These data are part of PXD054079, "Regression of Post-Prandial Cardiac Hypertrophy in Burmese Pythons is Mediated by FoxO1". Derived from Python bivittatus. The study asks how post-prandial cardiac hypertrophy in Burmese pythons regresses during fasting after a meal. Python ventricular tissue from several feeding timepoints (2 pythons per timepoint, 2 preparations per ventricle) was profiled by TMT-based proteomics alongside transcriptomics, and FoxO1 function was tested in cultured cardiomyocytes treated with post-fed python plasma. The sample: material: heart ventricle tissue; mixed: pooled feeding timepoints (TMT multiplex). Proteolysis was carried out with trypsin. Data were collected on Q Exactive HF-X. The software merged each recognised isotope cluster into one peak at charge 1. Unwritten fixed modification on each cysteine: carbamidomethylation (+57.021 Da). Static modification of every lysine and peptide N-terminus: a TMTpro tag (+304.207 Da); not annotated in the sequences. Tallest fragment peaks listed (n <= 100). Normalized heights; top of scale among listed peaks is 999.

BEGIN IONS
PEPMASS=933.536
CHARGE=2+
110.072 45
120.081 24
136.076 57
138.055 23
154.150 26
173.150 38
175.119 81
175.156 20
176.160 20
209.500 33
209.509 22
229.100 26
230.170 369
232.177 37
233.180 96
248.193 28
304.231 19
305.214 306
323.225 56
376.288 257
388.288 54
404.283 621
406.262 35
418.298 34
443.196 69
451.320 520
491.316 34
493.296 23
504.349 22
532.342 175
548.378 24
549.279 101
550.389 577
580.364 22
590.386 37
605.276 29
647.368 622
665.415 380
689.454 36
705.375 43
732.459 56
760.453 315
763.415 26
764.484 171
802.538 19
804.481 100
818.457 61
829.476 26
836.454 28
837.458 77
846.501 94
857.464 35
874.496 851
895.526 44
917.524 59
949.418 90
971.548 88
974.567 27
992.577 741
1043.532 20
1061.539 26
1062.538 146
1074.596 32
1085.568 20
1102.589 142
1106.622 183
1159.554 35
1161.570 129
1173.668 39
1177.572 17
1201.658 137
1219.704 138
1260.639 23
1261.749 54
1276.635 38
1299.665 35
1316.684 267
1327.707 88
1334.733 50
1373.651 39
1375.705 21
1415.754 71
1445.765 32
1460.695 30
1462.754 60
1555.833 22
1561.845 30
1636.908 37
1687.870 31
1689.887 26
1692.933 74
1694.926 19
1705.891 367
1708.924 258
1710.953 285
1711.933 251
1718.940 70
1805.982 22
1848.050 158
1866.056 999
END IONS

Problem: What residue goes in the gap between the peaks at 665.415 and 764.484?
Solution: A gap of 99.069 fits valine (V), residue mass 99.068.

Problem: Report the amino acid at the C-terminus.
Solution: K (lysine).

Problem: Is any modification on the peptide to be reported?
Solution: Modifications to report: none.

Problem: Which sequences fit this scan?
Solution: VQDLNPMVDVK
P(correct): 0.99
Could also be: nothing close

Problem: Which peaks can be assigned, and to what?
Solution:
1866.056	parent
874.496	b5
992.577	y6
647.368	b3
404.283	b1
550.389	y2
451.320	y1
665.415	y3
760.453	b4
305.214	intact tag
1316.684	b9
376.288	a1
1106.622	y7
532.342	b2
764.484	y4
1102.589	b7
1219.704	y8
1201.658	b8
846.501	a5
971.548	b6
1415.754	b10
443.196	int. PMVD
732.459	a4
1334.733	y9
895.526	y5
1173.668	a8
857.464	b5-NH3
1299.665	b9-NH3
1445.765	y10-NH3
1074.596	a7
974.567	y6-H2O
229.100	int. PM
504.349	a2
1085.568	b7-NH3

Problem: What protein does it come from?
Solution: SUMO-activating enzyme subunit 1 (SAE1, A0A9F2R2J5), residues 81 to 91.

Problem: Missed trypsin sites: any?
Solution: There are none.

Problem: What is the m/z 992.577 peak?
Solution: That peak, m/z 992.577, is y6: the last 6 residues (PMVDVK), charge 1+.

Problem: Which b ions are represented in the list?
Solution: b1, b2, b3, b4, b5, b6, b7, b8, b9 and b10.